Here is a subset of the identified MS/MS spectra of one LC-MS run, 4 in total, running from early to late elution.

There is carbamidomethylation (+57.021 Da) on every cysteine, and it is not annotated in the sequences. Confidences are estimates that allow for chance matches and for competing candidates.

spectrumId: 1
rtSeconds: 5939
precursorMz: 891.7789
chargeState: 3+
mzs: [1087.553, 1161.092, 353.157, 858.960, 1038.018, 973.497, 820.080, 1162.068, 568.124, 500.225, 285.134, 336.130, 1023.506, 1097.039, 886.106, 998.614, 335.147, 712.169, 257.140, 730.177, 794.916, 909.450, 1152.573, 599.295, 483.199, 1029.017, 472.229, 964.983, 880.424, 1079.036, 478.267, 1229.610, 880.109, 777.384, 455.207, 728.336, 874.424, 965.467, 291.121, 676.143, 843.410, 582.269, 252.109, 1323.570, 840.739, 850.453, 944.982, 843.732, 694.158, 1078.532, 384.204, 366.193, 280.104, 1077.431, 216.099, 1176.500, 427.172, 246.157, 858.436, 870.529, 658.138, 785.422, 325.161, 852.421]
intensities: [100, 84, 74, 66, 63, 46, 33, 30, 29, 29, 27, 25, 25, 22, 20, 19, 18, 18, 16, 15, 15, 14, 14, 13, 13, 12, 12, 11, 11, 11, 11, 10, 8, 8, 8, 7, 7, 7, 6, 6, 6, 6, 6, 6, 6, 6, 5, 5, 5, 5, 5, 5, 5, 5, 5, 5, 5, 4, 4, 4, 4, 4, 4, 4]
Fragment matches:
216.099 b2
252.109 int NH
257.140 int HF-CO
285.134 int HF
325.161 a3
335.147 b3-H2O
336.130 b3-NH3
353.157 b3
384.204 int HFV
472.229 a4
483.199 b4-NH3
500.225 b4
582.269 b5-NH3
599.295 b5
728.336 b6
785.422 y13++
820.080 y21+++
850.453 y14-NH3++
858.960 y14++
886.106 precursor-NH3+++
944.982 y16++
964.983 y17-NH3++
973.497 y17++
998.614 y8
1029.017 y18-H2O++
1038.018 y18++
1079.036 y19-NH3++
1087.553 y19++
1152.573 y20-NH3++
1161.092 y20++
1229.610 y21++
Peptide call: TNHFVEGGDFGNREDQINNLLRK (prob. 0.90)
Modified residues: none | Elemental formula: C114H177N37O38 | Monoisotopic mass: 2672.3055 Da | Precursor error: +3.5 ppm | Matched intensity: 71% | Backbone bonds with an ion: 9 of 22 | From protein: Large ribosomal subunit protein uL30 (rpl-7, O01802) | Protein's organism: Caenorhabditis elegans

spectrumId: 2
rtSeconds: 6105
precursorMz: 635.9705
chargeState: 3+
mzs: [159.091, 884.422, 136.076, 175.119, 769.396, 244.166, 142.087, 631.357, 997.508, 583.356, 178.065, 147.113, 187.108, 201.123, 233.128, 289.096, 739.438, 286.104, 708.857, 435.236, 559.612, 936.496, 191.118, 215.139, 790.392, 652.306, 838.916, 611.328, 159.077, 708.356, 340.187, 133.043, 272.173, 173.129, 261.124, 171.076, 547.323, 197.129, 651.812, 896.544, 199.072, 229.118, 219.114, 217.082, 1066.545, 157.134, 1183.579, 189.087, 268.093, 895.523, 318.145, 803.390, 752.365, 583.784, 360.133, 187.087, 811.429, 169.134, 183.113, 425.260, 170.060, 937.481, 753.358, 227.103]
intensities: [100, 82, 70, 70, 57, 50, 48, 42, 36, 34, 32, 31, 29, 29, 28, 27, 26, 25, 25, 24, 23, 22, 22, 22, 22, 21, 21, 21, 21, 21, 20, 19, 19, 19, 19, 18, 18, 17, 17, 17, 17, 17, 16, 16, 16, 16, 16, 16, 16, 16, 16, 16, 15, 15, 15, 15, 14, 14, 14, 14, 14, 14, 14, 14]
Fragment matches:
133.043 a1
136.076 Imm-Y
159.091 Imm-W
175.119 y1
289.096 b2
360.133 b3
425.260 y3
583.784 y10-NH3++
611.328 y5
752.365 y7-NH3
769.396 y7
884.422 y8
997.508 y9
1183.579 y10
Peptide call: CQATYVWIDGTGEHLR (prob. 0.99)
Modified residues: only the fixed ones | Elemental formula: C83H124N24O26S | Monoisotopic mass: 1904.8839 Da | Precursor error: +3.0 ppm | Matched intensity: 34% | Backbone bonds with an ion: 9 of 15 | From protein: glutamine synthetase (gln-6, O02225) | Protein's organism: Caenorhabditis elegans

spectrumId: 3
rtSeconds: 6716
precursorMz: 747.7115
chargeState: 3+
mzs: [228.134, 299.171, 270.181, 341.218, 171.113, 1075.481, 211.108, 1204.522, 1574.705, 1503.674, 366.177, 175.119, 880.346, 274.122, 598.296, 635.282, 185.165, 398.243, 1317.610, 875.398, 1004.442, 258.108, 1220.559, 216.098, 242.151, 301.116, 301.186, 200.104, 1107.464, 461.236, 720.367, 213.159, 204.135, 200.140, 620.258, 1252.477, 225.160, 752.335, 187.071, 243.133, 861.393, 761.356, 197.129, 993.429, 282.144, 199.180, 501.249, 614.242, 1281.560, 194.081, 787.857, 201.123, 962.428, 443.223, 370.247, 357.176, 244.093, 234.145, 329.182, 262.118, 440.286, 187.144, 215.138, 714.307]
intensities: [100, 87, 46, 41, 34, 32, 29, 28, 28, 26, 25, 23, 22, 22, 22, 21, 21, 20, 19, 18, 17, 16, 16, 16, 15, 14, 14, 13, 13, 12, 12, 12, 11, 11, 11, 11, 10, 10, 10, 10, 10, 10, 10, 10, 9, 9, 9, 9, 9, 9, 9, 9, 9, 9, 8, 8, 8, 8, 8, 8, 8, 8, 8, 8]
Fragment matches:
171.113 int AV
187.071 int GE
200.104 int QA
200.140 a2
201.123 y2-NH3
211.108 b2-NH3
215.138 int EL-CO
216.098 int EN-CO
228.134 b2
242.151 int AVA
243.133 int EL
244.093 int EN
258.108 int AGE
270.181 int AVV
282.144 b3-NH3
299.171 b3
329.182 y3-NH3
341.218 int AVVA
357.176 int VAGE
370.247 a4
398.243 b4
443.223 y4-H2O
461.236 y4
598.296 y5
752.335 y13++
761.356 y6
787.857 y14++
875.398 y7
1004.442 y8
1075.481 y9
1204.522 y10
1317.610 y11
1503.674 y13
1574.705 y14
Peptide call: VQAVVAVAGELEAENYHDQAK (prob. 0.99)
Modified residues: none | Elemental formula: C97H153N27O34 | Monoisotopic mass: 2240.1073 Da | Precursor error: +2.4 ppm | Matched intensity: 66% | Backbone bonds with an ion: 13 of 20 | From protein: Spectrin beta chain (unc-70, E0AHA7) | Protein's organism: Caenorhabditis elegans

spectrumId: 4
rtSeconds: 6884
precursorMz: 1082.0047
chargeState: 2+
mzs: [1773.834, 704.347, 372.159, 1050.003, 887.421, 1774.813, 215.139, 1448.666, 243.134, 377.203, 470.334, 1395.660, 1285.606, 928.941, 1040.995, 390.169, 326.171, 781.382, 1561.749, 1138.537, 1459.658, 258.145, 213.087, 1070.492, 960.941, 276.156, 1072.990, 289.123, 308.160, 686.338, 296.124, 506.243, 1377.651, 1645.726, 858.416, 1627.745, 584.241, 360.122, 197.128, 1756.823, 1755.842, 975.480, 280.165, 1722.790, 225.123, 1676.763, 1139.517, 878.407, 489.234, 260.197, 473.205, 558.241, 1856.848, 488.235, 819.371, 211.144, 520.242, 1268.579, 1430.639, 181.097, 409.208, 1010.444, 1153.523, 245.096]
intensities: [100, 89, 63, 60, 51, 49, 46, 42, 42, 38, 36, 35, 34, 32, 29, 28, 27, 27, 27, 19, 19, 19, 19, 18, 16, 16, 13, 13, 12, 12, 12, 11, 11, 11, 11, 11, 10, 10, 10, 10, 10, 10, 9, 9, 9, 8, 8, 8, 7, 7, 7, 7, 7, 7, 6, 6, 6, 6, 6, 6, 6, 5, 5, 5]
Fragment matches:
213.087 int PD
215.139 a2
225.123 b2-H2O
243.134 b2
245.096 int M(ox)P
258.145 y2-H2O
276.156 y2
326.171 b3-CH4SO
360.122 int M(ox)PD
372.159 b3-H2O
377.203 y3
390.169 b3
473.205 int IM(ox)PD
488.235 y8++
489.234 int PDLY
506.243 y4
558.241 int PTETE
584.241 b5-H2O
686.338 y6-H2O
704.347 y6
781.382 y12++
819.371 y7
887.421 y14++
928.941 y15-CH4SO++
960.941 y15++
975.480 y8
1050.003 precursor-CH4SO++
1072.990 precursor-H2O++
1138.537 y9
1268.579 y10-NH3
1285.606 y10
1395.660 b11-CH4SO
1448.666 y11
1459.658 b11
1561.749 y12
1676.763 y13
1722.790 b14-CH4SO
1755.842 y14-H2O
1756.823 y14-NH3
1773.834 y14
Peptide call: EIM(ox)PDLYFYRDPTETEK (prob. 0.99)
Modified residues: oxidation on M3 | Elemental formula: C97H143N21O33S | Monoisotopic mass: 2161.9878 Da | Precursor error: +3.3 ppm | Matched intensity: 77% | Backbone bonds with an ion: 13 of 16 | From protein: Small ribosomal subunit protein uS2 (rps-0, P46769) | Protein's organism: Caenorhabditis elegans

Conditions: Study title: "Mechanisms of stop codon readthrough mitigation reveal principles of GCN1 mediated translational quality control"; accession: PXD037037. The study's record names Caenorhabditis elegans and Homo sapiens. The sample was digested using trypsin. Instrument and fragmentation method: Q Exactive HF, HCD.